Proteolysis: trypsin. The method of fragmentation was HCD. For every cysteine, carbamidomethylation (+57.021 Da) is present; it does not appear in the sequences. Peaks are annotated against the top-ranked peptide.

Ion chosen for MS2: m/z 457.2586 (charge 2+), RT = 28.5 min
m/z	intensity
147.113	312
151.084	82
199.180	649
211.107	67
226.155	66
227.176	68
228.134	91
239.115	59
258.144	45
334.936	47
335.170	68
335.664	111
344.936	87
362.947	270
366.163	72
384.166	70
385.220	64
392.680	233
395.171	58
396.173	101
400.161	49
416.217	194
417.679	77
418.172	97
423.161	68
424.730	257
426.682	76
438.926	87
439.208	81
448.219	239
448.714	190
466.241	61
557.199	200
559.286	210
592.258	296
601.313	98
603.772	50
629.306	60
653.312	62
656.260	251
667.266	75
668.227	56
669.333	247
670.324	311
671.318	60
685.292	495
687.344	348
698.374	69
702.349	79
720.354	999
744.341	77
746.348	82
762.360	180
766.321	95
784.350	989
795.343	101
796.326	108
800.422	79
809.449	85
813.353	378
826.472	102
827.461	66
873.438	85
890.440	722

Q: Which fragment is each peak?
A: y1 147.113; y3 385.220; y5 559.286; y6 687.344; y7 800.422; b2 227.176; y6-H2O 669.333; y6-NH3 670.324; y6-H2O²⁺ 335.170; y6-NH3²⁺ 335.664; a2 199.180; int. IQSS 416.217

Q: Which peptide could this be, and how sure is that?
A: LIQSSHTK (confidence 98%)

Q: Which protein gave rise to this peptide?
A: AMP-ligase (Bd3151, Q6MIK4, Bdellovibrio bacteriovorus), residues 108 to 115.

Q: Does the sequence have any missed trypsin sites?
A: There are none.